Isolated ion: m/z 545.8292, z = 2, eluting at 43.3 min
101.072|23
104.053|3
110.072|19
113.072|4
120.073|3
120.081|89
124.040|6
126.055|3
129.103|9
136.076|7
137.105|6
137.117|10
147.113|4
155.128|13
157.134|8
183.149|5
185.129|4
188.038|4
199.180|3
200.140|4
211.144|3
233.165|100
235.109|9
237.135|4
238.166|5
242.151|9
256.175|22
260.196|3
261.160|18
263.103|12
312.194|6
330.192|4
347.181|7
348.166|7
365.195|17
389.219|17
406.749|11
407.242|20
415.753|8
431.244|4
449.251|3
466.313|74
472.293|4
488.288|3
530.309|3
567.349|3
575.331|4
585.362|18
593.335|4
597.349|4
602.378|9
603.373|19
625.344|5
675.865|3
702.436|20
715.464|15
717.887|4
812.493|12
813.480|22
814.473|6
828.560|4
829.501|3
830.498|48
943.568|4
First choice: FIQVHPITK[+8.0142] (confidence 0.99)
Modified residues: a heavy SILAC label on K9
Calculated monoisotopic mass: 1089.6426 Da
Error: +1.1 ppm
Bonds covered: 7 of 8
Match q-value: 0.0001
From protein: RNA-binding protein 12 (RBM12, Q9NTZ6)
Location: 499-507
Taxon: Homo sapiens
Observed mass: 1089.644 Da
Residues the ladder does not order: P6-I7
Peak identities: 101.072 (immonium Q); 110.072 (immonium H); 120.081 (immonium F); 137.117 (y1-H2O); 155.128 (y1); 183.149 (int. PI-CO); 211.144 (int. PI); 233.165 (a2); 237.135 (int. VH); 238.166 (y2-H2O); 242.151 (int. IQ); 256.175 (y2); 261.160 (b2); 312.194 (int. PIT); 365.195 (int. QVH); 389.219 (b3); 406.749 (y7-H2O^2); 407.242 (y7-NH3^2); 415.753 (y7^2); 449.251 (int. HPIT); 466.313 (y4); 472.293 (y8^2); 488.288 (b4); 585.362 (y5-H2O); 597.349 (a5); 603.373 (y5); 625.344 (b5); 702.436 (y6); 812.493 (y7-H2O); 813.480 (y7-NH3); 830.498 (y7)

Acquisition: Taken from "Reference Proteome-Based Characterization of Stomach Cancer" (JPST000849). Sample: Homo sapiens. The sample: strain: SNU-1; material: cells; health: stomach cancer; fraction: fraction 7. The digestion used trypsin. The spectra come from Q Exactive, and fragmentation was by HCD.